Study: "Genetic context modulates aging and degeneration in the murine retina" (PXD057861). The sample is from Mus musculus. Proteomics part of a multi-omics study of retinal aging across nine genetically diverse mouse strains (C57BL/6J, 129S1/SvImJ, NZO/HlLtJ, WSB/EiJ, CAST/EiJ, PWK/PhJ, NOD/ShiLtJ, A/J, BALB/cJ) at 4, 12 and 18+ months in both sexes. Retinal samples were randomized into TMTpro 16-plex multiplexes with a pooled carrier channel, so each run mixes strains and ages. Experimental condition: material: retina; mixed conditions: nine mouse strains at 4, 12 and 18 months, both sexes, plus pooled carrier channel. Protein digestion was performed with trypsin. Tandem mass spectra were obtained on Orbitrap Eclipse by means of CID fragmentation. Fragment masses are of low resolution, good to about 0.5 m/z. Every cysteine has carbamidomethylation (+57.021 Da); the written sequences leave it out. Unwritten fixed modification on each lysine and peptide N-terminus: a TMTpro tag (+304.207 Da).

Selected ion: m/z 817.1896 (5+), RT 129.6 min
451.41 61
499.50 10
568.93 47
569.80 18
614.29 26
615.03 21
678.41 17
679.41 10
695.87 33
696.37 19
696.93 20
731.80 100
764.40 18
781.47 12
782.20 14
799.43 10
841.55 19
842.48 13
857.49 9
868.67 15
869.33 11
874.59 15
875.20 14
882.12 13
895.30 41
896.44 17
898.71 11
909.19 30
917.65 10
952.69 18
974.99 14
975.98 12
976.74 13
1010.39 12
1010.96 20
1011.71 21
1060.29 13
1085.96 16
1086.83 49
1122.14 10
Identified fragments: {"451.41": "y1", "678.41": "y3", "841.55": "y4", "781.47": "y10^2", "974.99": "y14^2", "1010.96": "y15^2", "1060.29": "y16^2", "764.40": "b4", "895.30": "b5", "695.87": "b9^2", "909.19": "b14^2", "842.48": "y4 isotope", "896.44": "b5 isotope"}
Plausible peptides:
#1 SSWVMTCAYAPSGNFVACGGLDNMCSIYNLK - highly likely
Elemental formula: C165[13C]14H275N41[15N]4O53S5 | Precursor mass error: -1.1 ppm | Intensity explained: 36% | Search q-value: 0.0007 | Protein match: Guanine nucleotide-binding protein G(I)/G(S)/G(T) subunit beta-3 (Gnb3, Q61011) | Position in protein: 97-127 | Protein's organism: Mus musculus | Precursor neutral mass: 4080.912 Da | Order taken from the database: S1-V4, T6-Y9, A10-N14, C18-L21, D22-I27, N29-L30